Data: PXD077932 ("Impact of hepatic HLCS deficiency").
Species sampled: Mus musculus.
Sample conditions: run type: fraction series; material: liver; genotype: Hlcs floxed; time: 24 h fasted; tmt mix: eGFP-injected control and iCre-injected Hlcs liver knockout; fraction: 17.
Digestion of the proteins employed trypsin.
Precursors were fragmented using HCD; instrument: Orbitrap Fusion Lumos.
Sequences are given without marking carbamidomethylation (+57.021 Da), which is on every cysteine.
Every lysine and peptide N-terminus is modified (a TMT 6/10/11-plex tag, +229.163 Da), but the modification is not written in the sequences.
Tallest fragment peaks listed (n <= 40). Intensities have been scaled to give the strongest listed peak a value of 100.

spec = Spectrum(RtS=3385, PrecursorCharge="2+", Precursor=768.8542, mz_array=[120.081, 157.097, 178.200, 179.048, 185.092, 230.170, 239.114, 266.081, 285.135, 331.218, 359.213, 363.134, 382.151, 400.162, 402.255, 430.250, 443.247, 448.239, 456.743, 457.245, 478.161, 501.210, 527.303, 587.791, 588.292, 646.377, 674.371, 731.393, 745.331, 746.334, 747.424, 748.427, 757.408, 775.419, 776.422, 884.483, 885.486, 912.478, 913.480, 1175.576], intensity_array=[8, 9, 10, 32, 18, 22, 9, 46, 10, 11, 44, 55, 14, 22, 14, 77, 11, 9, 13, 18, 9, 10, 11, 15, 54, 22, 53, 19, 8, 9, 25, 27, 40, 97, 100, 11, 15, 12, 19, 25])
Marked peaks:
- 120.08: immonium F
- 157.10: int. PS-CO
- 179.05: y1+
- 185.09: int. PS
- 230.17: cleaved tag
- 239.11: int. TH
- 266.08: y2+
- 285.14: int. HF
- 331.22: a1+
- 359.21: b1+
- 363.13: y3+
- 400.16: int. HFD
- 402.26: a2+
- 430.25: b2+
- 456.74: b6++
- 478.16: y4+
- 501.21: int. THFD
- 527.30: b3+
- 587.79: b8++
- 646.38: a4+
- 674.37: b4+
- 745.33: int. PFTHFD
- 747.42: a5+
- 757.41: b5-H2O+
- 775.42: b5+
- 884.48: a6+
- 912.48: b6+
Best match: EAPFTHFDPSC (prob. 0.99)
Formula: C66[13C]4H98N15[15N]O21S
Theoretical neutral mass: 1535.6918 Da
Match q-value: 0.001
Organism: Mus musculus
Measured neutral mass: 1535.694 Da
Cleavage: one end was not made by the enzyme
Stretches of unproven order: none